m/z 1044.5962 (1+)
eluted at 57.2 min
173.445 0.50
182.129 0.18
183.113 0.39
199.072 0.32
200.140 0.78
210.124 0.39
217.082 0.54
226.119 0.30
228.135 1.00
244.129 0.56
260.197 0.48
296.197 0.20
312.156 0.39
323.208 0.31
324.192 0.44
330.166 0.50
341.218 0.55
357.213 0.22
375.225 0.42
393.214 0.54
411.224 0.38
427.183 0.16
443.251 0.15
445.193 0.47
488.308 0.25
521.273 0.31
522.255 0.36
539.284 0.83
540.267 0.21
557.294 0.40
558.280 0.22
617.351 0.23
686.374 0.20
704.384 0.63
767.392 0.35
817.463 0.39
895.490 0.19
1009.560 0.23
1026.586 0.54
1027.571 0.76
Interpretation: QVISELDKL
Certainty: 99%
Modifications: none; Elemental formula: C46H81N11O16; Calculated monoisotopic mass: 1043.5863 Da; Matched intensity: 72%; Bond coverage: 6 of 8; Protein: Disks large homolog 5 (DLG5, Q8TDM6); Location: 441-449; Protein's organism: Homo sapiens; Neutral mass: 1043.589 Da
Peak labels: SE-H2O internal 199.07, a2 200.14, SE internal 217.08, b2 228.14, DK internal 244.13, y2 260.20, ISE-H2O internal 312.16, ISE internal 330.17, b3 341.22, y3-H2O 357.21, y3 375.23, b4-NH3 411.22, ISEL internal 443.25, SELD internal 445.19, y4 488.31, b5-H2O 539.28, b5-NH3 540.27, b5 557.29, y5 617.35, y6-H2O 686.37, y6 704.38, b7-H2O 767.39, y7 817.46, b8-H2O 895.49, p-H2O 1026.59, p-NH3 1027.57

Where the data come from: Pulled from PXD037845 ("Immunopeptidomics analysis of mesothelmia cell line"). The biological material was derived from Homo sapiens. These peptides were analyzed without prior protease digestion. Instrument used: Orbitrap Fusion.